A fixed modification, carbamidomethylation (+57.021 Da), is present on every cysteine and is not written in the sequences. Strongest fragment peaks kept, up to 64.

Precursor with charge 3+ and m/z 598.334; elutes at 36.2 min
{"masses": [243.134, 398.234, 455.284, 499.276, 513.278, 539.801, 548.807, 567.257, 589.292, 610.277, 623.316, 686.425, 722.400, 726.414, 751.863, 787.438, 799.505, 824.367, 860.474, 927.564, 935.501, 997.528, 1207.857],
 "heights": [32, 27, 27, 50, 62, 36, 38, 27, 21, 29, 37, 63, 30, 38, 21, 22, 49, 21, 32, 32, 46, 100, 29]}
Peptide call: VNQELLVHTEELLQK
Estimated probability: 90%
Other candidates: none
Theoretical neutral mass: 1791.9731 Da; Intensity explained: 34%; Protein match: Vacuolar-sorting protein BRO1 (BRO1, F4HXZ1); Residues: 458-472; Species: Arabidopsis thaliana; Observed mass: 1791.980 Da; Order taken from the database: V1-Q3, E4-L6, T9-K15
Peak labels:
m/z 499.276: y8++
m/z 539.801: y9-H2O++
m/z 548.807: y9++
m/z 726.414: y12++
m/z 860.474: y7
m/z 997.528: y8

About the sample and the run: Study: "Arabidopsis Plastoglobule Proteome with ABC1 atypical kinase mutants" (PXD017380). Biological source: Arabidopsis thaliana. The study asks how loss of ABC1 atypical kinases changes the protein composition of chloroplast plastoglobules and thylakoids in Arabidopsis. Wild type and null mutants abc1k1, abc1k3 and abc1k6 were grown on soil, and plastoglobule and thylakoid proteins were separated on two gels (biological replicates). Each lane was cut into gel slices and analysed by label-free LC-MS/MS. Recorded for this sample: strain: Col-0; time: 2.5 weeks growth; medium: soil, 16 hour photoperiod. Digested with trypsin. Instrument for these spectra: Q Exactive.